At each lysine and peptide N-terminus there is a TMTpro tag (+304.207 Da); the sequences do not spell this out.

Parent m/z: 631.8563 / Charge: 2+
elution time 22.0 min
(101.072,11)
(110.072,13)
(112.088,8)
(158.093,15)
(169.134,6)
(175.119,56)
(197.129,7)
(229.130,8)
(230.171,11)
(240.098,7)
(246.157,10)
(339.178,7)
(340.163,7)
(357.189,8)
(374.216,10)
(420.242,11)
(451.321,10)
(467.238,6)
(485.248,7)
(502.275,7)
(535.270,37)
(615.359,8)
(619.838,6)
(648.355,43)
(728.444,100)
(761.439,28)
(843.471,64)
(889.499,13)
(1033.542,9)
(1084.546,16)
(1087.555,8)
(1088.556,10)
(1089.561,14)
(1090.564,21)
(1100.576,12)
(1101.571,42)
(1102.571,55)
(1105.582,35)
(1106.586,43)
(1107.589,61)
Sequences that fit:
#1 DDLLQQAR	confident
Precursor error: +2.3 ppm
Intensity explained: 52%
Bond coverage: 7 of 7
Neutral mass: 1261.698 Da
Residues whose order the peaks leave open: none
Assigned peaks: 175.119 is y1, 246.157 is y2, 374.216 is y3, 502.275 is y4, 615.359 is y5, 728.444 is y6, 843.471 is y7, 420.242 is b1, 535.270 is b2, 648.355 is b3, 761.439 is b4, 889.499 is b5, 158.093 is y1-NH3, 229.130 is y2-NH3, 357.189 is y3-NH3, 485.248 is y4-NH3, 101.072 is immonium Q, 112.088 is immonium R-NH3

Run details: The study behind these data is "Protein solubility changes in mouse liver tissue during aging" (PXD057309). In terms of species, the sample is from Mus musculus. Sample details: run type: fraction series; material: liver; fraction: 22. Protease used: trypsin. Acquisition: HCD on Orbitrap Exploris 480.